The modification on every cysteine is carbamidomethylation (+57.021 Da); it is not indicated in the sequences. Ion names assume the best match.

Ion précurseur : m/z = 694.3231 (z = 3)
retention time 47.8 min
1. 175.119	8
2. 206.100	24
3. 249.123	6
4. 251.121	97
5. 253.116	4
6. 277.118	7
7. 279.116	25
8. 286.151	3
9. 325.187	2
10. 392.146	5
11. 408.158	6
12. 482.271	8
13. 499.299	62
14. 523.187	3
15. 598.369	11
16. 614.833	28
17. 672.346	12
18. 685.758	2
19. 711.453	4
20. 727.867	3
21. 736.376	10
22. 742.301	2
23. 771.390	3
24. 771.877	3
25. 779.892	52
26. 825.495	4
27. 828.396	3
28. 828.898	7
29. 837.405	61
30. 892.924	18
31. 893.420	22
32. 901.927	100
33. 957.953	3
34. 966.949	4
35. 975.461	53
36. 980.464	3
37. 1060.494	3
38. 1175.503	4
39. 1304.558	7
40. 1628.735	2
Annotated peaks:
175.119  y1
249.123  internal FE-CO
251.121  a2
277.118  internal FE
279.116  b2
286.151  y2-NH3
325.187  internal PVQ
392.146  internal FED
408.158  b3
482.271  y4-NH3
499.299  y4
523.187  b4
598.369  y5
614.833  y10++
672.346  y11++
685.758  b11++
711.453  y6
727.867  y12-NH3++
736.376  y12++
742.301  b12++
779.892  y13++
825.495  y7
828.396  y14-H2O++
828.898  y14-NH3++
837.405  y14++
892.924  y15-H2O++
893.420  y15-NH3++
901.927  y15++
966.949  y16-NH3++
975.461  y16++
Hits:
- MFEDSQDSCRNLVPVQR (prob. 0.99)
Modifications: only the fixed ones; Elemental formula: C85H137N27O30S2; Precursor error: +0.4 ppm; Intensity explained: 92%; Bond coverage: 12 of 16; Precursor neutral mass: 2079.947 Da

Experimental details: The sample derives from Homo sapiens. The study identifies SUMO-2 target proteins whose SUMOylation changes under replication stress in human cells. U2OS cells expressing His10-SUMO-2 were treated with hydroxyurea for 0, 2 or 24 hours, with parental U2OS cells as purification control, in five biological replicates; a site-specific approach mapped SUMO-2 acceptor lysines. Recorded for this sample: strain: U2OS; treatment: untreated; time: 0 h; extract: His10-SUMO-2 conjugate purification (denaturing). Digestion of the proteins employed trypsin. Tandem mass spectra were obtained by HCD.